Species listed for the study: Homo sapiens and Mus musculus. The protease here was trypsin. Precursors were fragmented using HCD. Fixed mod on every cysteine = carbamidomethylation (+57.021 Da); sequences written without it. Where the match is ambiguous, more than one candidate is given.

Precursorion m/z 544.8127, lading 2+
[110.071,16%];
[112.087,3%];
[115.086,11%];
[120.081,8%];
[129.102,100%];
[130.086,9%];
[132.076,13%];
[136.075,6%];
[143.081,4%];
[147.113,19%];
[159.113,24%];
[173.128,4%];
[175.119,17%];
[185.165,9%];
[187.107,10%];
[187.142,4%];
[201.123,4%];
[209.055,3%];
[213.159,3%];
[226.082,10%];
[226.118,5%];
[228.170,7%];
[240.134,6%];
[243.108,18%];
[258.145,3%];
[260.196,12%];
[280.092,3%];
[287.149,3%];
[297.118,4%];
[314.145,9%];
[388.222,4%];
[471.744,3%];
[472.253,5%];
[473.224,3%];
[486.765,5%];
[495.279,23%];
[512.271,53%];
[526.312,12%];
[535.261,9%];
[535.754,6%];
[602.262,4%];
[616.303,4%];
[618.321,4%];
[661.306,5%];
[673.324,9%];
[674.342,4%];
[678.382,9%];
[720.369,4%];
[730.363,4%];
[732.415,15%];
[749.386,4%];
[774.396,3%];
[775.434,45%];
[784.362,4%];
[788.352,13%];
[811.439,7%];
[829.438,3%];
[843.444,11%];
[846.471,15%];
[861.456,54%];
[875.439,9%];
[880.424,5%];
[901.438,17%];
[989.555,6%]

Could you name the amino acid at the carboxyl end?
Lysine [K].

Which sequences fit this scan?
VKETELELK
Match probability: 0.99

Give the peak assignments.
147.11 y1, 260.20 y2, 732.42 y6, 861.46 y7, 989.56 y8, 495.28 y8^2, 228.17 b2, 829.44 b7, 129.10 y1-H2O, 130.09 y1-NH3, 843.44 y7-H2O, 486.77 y8-NH3^2, 473.22 internal-ETEL

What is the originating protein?
Septin-8 (SEPTIN8, Q92599, Homo sapiens), residues 352 to 360 (not unique: other genes encoding it, 1).

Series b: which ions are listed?
b2 and b7.